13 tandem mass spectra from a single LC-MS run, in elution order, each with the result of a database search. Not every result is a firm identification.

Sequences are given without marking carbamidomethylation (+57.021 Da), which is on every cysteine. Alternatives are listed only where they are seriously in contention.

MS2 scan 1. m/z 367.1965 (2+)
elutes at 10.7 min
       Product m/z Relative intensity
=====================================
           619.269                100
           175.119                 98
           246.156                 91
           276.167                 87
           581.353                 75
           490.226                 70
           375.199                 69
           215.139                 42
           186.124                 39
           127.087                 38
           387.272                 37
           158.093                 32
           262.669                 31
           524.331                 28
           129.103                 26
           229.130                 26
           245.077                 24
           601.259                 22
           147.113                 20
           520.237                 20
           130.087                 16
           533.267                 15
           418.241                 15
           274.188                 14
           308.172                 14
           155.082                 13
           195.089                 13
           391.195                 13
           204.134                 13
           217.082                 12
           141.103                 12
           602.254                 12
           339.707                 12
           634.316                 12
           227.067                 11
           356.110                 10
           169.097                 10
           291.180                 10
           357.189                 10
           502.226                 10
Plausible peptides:
1) VTDVSGR, probability 0.90
Mods: none | Mass error: +2.5 ppm | Cleavages seen: 4 of 6 | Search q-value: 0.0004
Assigned peaks: {"175.12": "y1", "158.09": "y1-NH3", "533.27": "y5", "418.24": "y4", "634.32": "y6"}

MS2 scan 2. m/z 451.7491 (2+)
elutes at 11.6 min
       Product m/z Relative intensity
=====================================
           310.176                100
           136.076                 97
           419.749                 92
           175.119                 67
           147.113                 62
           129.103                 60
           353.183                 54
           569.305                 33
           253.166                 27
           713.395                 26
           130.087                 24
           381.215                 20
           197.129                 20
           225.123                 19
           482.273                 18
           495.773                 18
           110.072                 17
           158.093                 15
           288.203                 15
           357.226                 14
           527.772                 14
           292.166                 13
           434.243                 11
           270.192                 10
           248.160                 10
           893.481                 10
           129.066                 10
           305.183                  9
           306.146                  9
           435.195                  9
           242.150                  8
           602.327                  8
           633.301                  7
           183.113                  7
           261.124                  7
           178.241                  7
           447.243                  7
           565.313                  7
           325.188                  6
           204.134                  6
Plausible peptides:
1) LRPDM[+15.9949]VR, probability 0.90
Mods: oxidation on M5 | Mass error: +3.6 ppm | Cleavages seen: 3 of 6 | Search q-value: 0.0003 | From protein: Septum site-determining protein MinD (Moth_0542, Q2RL17)
Assigned peaks: {"419.75": "p-CH4SO++", "175.12": "y1", "569.31": "y5-CH4SO", "253.17": "b2-NH3", "482.27": "b4", "158.09": "y1-NH3", "357.23": "y3-CH4SO", "270.19": "b2", "633.30": "y5", "565.31": "b5-CH4SO"}

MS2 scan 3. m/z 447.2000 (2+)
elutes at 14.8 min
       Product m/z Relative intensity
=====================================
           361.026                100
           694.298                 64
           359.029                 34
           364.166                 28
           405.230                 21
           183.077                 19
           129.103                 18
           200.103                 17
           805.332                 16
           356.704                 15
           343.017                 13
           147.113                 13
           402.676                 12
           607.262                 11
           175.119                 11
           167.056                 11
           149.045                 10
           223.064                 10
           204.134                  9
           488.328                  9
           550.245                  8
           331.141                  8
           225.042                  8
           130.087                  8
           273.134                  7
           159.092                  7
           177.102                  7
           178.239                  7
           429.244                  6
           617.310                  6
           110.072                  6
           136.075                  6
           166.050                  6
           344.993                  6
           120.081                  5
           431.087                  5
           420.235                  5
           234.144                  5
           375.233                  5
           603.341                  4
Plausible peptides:
1) AQSGWCGK, probability 0.99
Mods: only the fixed ones | Mass error: -0.8 ppm | Cleavages seen: 6 of 7 | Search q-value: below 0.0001 | From protein: 4Fe-4S ferredoxin, iron-sulfur binding protein (Moth_0814, Q2RKA8)
Assigned peaks: {"694.30": "y6", "364.17": "y3", "183.08": "b2-NH3", "129.10": "y1-H2O", "200.10": "b2", "805.33": "y7-NH3", "147.11": "y1", "402.68": "y7-H2O++", "607.26": "y5", "204.13": "y2", "550.25": "y4", "331.14": "internal SGW", "130.09": "y1-NH3", "159.09": "Imm-W"}

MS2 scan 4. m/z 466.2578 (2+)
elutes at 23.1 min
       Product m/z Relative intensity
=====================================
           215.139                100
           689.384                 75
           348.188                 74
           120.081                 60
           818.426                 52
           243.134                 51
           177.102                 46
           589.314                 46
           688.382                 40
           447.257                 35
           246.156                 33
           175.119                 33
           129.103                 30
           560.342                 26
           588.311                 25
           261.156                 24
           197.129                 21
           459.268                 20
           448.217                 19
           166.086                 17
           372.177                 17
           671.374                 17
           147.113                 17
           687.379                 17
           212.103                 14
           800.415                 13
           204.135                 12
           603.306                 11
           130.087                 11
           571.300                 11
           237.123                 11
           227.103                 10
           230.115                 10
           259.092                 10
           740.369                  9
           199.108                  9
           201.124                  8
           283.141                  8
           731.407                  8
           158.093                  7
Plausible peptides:
1) IEELVSGGK, probability 0.99
Mods: none | Mass error: -1.2 ppm | Cleavages seen: 8 of 8 | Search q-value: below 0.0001
Assigned peaks: {"215.14": "a2", "689.38": "y7", "348.19": "y4", "818.43": "y8", "243.13": "b2", "447.26": "y5", "129.10": "y1-H2O", "560.34": "y6", "261.16": "y3", "166.09": "y4-NH3++", "372.18": "b3", "147.11": "y1", "800.42": "y8-H2O", "204.14": "y2", "130.09": "y1-NH3", "259.09": "internal EE"}

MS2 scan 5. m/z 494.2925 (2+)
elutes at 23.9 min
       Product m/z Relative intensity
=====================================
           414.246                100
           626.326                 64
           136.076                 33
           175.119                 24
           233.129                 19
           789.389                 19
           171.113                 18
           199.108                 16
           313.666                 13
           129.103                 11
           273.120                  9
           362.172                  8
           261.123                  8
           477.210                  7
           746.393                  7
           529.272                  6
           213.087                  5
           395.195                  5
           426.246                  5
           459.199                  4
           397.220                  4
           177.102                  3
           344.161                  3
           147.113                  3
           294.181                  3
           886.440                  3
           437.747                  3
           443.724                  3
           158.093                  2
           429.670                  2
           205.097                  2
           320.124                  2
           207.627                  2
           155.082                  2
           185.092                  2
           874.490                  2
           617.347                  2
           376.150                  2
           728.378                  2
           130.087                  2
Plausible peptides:
1) LKELDLEK, probability 0.90
Mods: none | Mass error: +5.7 ppm | Cleavages seen: 4 of 7 | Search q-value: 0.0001
Assigned peaks: {"129.10": "y1-H2O", "746.39": "y6", "147.11": "y1", "437.75": "y7++", "874.49": "y7", "617.35": "y5", "728.38": "y6-H2O", "130.09": "y1-NH3"}
Another precursor seems to contribute: TPYPDPAAR/2 at m/z 494.25, with y1 175.12, b2 199.11, b3 362.17, y4 414.25, y5 529.27, y6 626.33, y7 789.39, y8 886.44

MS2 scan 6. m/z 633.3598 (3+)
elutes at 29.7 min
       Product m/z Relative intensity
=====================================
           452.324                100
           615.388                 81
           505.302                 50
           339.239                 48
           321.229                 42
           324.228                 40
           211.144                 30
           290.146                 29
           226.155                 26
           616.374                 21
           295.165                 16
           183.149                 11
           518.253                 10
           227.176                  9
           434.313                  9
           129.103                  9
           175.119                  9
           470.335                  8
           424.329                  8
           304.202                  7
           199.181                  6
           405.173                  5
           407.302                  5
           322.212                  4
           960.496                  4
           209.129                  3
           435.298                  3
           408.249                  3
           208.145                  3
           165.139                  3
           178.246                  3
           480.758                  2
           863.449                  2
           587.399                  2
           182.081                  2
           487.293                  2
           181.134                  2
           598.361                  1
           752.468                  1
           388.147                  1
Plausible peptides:
1) ASVAKVITPAPSETQATVK, probability 0.60
Assigned peaks: {"129.10": "y1-H2O", "960.50": "y9", "480.76": "y9++", "863.45": "y8", "752.47": "b8-H2O"}

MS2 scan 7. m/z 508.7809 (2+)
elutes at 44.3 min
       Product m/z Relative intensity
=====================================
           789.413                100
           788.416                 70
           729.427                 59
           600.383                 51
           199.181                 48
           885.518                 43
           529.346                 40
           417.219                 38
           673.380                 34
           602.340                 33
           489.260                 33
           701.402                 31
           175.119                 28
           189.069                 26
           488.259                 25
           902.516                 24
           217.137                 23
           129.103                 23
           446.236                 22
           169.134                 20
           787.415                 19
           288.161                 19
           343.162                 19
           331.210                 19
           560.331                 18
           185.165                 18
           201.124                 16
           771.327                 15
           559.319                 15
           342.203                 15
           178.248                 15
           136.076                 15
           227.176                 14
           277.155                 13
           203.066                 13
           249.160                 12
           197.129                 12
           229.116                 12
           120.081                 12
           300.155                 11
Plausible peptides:
1) MGVEAGIIAR, probability 0.99
Mods: none | Mass error: -1.2 ppm | Cleavages seen: 6 of 9 | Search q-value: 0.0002
Assigned peaks: {"729.43": "y7", "600.38": "y6", "885.52": "y9", "529.35": "y5", "175.12": "y1", "189.07": "b2", "300.16": "internal VEA"}
Another precursor seems to contribute: LNDLIDGVR/2 at m/z 507.78, with y3 331.21, b3 343.16, y4 446.24, y5 559.32

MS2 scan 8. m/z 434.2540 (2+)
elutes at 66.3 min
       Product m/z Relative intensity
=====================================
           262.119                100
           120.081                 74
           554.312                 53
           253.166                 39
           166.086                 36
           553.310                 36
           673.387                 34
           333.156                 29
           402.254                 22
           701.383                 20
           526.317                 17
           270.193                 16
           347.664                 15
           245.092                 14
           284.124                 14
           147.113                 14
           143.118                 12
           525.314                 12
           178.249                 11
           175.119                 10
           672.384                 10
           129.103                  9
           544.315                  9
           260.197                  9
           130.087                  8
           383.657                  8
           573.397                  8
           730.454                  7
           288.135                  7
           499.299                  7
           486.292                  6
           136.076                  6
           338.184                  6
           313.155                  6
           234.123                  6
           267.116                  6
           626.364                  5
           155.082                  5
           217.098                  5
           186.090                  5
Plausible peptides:
1) M[+15.9949]FSLLIK, probability 0.98
Mods: oxidation on M1 | Mass error: -0.1 ppm | Cleavages seen: 3 of 6 | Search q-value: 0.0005
Assigned peaks: {"120.08": "Imm-F", "402.25": "p-CH4SO++", "147.11": "y1", "129.10": "y1-H2O", "544.32": "b5-CH4SO", "260.20": "y2", "130.09": "y1-NH3", "573.40": "y5", "267.12": "a2"}

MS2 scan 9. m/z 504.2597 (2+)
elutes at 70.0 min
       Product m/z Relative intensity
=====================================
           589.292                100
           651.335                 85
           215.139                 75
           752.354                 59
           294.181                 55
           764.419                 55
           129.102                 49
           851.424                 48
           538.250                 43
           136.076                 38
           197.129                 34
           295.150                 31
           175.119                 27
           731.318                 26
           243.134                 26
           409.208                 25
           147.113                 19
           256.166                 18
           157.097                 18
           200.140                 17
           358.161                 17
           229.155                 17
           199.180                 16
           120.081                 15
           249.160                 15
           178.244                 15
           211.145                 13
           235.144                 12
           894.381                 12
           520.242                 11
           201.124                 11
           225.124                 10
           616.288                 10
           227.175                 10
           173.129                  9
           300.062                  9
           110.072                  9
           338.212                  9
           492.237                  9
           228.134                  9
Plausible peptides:
1) GVVYPWMR, probability 0.99
Mods: none | Mass error: -1.0 ppm | Cleavages seen: 5 of 7 | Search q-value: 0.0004
Assigned peaks: {"589.29": "y4", "752.35": "y5", "129.10": "a2", "851.42": "y6", "136.08": "Imm-Y", "295.15": "y4++", "175.12": "y1", "256.17": "b3", "157.10": "b2", "492.24": "y3"}
Another precursor seems to contribute: EIILEDFK/2 at m/z 503.78, with y1 147.11, b2 243.13, y2 294.18, y3 409.21, y4 538.25, y5 651.34, y6 764.42

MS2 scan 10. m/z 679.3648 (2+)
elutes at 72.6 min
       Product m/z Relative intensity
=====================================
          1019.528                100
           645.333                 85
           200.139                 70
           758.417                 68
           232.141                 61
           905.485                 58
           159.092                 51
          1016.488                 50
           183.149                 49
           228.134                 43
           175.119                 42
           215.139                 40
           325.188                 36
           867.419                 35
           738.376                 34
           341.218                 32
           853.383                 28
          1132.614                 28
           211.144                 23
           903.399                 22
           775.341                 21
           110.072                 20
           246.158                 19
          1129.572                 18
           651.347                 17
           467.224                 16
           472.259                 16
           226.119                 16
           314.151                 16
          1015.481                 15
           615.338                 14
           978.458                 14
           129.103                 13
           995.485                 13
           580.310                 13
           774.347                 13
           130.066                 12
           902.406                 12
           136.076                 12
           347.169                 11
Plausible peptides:
1) GAPLNFIGNVEAR, probability 0.99
Mods: none | Mass error: +0.0 ppm | Cleavages seen: 8 of 12 | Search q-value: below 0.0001
Assigned peaks: {"1019.53": "y9", "645.33": "y6", "758.42": "y7", "905.49": "y8", "175.12": "y1", "325.19": "internal PLN", "1132.61": "y10", "246.16": "y2", "472.26": "internal PLNF", "226.12": "b3", "615.34": "y11++"}
Another precursor seems to contribute: NLIIQYYTDGR/2 at m/z 678.35, with b2 228.13, y2 232.14, b3 341.22, y3 347.17, y6 774.35, y7 902.41, y8 1015.48

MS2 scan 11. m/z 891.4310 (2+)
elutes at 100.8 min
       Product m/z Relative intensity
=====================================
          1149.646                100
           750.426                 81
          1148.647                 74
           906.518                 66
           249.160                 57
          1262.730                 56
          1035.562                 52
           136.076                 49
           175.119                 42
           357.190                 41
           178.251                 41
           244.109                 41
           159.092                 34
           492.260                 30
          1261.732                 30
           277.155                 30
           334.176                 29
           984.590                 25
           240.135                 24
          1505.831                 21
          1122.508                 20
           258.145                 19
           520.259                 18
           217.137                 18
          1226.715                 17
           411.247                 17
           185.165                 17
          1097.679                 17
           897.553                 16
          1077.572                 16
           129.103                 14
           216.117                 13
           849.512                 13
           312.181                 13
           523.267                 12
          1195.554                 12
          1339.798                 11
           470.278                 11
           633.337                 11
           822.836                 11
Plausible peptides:
1) GSIVAMTPDDMFAAVEK, probability 0.60
Assigned peaks: {"240.14": "b3-H2O", "1122.51": "y10", "258.15": "b3", "129.10": "y1-H2O"}
Another precursor seems to contribute: WEQLELSGPVIGISVR/2 at m/z 891.99, with y1 175.12, y9 897.55, y10 984.59, y12 1226.72, y13 1339.80

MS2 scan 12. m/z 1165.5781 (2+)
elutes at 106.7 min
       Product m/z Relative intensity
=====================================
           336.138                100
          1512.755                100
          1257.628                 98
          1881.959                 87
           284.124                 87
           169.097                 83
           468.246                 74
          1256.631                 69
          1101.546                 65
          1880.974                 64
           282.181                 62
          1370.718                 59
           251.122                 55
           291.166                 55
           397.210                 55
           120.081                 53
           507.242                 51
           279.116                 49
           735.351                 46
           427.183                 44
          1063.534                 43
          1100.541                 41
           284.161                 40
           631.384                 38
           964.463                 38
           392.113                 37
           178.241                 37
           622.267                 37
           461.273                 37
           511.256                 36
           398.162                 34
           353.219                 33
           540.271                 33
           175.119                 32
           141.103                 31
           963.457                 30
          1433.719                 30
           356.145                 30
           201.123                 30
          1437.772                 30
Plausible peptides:
1) FFNMGIAEQSLM[+15.9949]ATAAGLGLSGK, probability 0.40
2) FFNM[+15.9949]GIAEQSLMATAAGLGLSGK, probability 0.20
The fragments leave the site open.
Assigned peaks (top candidate): {"291.17": "y3", "120.08": "Imm-F", "631.38": "y7", "461.27": "y5"}

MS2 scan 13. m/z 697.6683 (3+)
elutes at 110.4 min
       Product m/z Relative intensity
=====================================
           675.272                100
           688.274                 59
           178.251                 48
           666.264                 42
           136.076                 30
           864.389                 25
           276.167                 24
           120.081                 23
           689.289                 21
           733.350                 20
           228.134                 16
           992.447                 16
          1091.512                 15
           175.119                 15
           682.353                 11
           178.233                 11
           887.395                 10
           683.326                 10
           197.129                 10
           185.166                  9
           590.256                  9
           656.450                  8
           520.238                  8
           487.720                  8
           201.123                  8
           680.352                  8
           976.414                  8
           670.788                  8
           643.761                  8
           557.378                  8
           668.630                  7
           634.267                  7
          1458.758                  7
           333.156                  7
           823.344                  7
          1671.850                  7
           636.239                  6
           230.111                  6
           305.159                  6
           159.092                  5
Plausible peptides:
1) YYDGFGAIIVQMNVEDTR, probability 0.90
Mods: none | Mass error: +2.5 ppm | Cleavages seen: 8 of 17 | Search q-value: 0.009
Assigned peaks: {"136.08": "Imm-Y", "864.39": "y7", "276.17": "y2", "120.08": "Imm-F", "733.35": "y6", "992.45": "y8", "1091.51": "y9", "175.12": "y1", "887.40": "b8", "520.24": "y4", "487.72": "y8-H2O++", "333.16": "internal GFGA"}

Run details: Origin (species): Moorella thermoacetica ATCC 39073. Sample conditions: strain: ATCC 39073. Digestion: trypsin. For these measurements the instrument was Orbitrap Fusion Lumos and fragmentation was done by HCD.